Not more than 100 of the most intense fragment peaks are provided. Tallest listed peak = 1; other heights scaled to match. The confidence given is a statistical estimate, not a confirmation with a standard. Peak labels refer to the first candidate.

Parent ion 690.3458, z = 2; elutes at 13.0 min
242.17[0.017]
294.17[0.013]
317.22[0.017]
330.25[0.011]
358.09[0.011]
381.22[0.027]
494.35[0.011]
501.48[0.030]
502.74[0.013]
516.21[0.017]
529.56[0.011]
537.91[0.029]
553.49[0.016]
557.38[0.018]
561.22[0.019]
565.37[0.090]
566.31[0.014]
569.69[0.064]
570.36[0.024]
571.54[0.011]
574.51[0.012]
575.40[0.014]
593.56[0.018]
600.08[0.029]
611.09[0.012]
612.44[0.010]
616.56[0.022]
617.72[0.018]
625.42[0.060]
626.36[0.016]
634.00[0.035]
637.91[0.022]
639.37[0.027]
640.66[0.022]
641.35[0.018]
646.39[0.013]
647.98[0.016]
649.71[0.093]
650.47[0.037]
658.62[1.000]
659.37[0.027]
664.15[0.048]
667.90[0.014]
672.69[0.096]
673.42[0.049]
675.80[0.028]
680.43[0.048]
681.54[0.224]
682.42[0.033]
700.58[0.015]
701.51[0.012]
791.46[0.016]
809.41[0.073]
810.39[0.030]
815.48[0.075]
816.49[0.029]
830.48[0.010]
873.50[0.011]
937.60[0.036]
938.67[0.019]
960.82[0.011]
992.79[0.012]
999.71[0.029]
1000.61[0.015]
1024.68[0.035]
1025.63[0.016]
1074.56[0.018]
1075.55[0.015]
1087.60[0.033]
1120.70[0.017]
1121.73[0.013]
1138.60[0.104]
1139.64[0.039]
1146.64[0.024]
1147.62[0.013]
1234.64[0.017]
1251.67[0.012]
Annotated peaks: 381.22 is y3, 565.37 is y5, 680.43 is y6, 809.41 is y7, 937.60 is y8, 1024.68 is y9, 1138.60 is y10, 634.00 is y11++, 815.48 is b7, 999.71 is b9, 1146.64 is b10, 681.54 is prec-H2O++, 566.31 is y5 isotope, 810.39 is y7 isotope, 816.49 is b7 isotope, 938.67 is y8 isotope, 1000.61 is b9 isotope, 1025.63 is y9 isotope, 1139.64 is y10 isotope, 1147.62 is b10 isotope
Shortlist: {"LQNSKEDALM(ox)SK": "99%"}
Calculated monoisotopic mass: 1378.6762 Da; Precursor error: +0.6 ppm; Intensity explained: 30%; Cleavages seen: 9 of 11; Species: Staphylococcus aureus; Measured neutral mass: 1378.677 Da; Order not shown by the fragments: A8-L9, S11-K12

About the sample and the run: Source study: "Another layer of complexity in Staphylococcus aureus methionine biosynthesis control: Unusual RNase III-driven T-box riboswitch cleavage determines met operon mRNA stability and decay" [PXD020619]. Sample organism: Staphylococcus aureus subsp. aureus str. Newman. Digestion protease: trypsin. Fragmented using CID. Fragment tolerance: 0.5 m/z.